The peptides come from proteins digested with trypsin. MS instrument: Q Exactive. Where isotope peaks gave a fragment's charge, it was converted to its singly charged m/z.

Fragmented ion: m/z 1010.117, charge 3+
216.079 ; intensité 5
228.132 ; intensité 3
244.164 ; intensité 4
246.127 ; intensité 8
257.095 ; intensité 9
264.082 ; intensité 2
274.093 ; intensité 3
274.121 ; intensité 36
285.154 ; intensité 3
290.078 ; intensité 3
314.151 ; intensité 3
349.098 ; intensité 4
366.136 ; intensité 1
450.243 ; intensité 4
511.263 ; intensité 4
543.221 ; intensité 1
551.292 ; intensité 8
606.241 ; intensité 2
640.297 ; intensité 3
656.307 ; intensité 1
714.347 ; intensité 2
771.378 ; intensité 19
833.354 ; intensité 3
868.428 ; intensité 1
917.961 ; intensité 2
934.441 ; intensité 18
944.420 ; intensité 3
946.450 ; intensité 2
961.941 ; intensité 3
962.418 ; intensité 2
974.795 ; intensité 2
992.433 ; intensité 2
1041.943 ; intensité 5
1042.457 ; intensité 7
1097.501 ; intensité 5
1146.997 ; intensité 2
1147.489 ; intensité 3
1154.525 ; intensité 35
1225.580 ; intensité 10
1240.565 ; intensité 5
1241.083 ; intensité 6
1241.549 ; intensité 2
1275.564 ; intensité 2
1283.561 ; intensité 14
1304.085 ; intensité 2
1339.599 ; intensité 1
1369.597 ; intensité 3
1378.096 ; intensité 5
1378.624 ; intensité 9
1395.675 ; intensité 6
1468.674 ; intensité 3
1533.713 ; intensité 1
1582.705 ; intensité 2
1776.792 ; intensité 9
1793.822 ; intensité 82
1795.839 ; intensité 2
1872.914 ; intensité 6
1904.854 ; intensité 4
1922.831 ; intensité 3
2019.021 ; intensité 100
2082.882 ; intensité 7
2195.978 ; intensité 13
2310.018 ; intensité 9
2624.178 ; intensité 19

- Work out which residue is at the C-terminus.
  Arginine (R)

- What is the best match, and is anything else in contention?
  1) LC[+57.0215]MGSGLNLC[+57.0215]EPNNK[+57.0215]EGYYGYTGAFR - 90%

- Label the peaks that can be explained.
  228.132 = int(LN) | 246.127 = a(2) | 274.121 = b(2) | 285.154 = int(GLN) | 290.078 = int(C[+57.0215]E) | 349.098 = int(C[+57.0215]MG) | 450.243 = y(4) | 511.263 = int(PNNK[+57.0215]) | 551.292 = y(5) | 606.241 = b(6) | 714.347 = y(6) | 771.378 = y(7) | 833.354 = b(8) | 934.441 = y(8) | 946.450 = b(9) | 961.941 = y(16)(2+) | 1041.943 = y(17)(2+) | 1097.501 = y(9) | 1146.997 = y(19)-17(2+) | 1147.489 = y(19)-17(2+) iso1 | 1154.525 = y(10) | 1240.565 = y(21)(2+) | 1275.564 = y(22)-17(2+) | 1283.561 = y(11) | 1304.085 = y(23)-17(2+) | 1369.597 = y(24)-17(2+) | 1378.096 = y(24)(2+) | 1468.674 = y(12) | 1582.705 = y(13) | 1776.792 = y(15)-17 | 1793.822 = y(15) | 1904.854 = y(16)-18 | 1922.831 = y(16) | 2082.882 = y(17) | 2195.978 = y(18) | 2310.018 = y(19) | 2624.178 = y(23)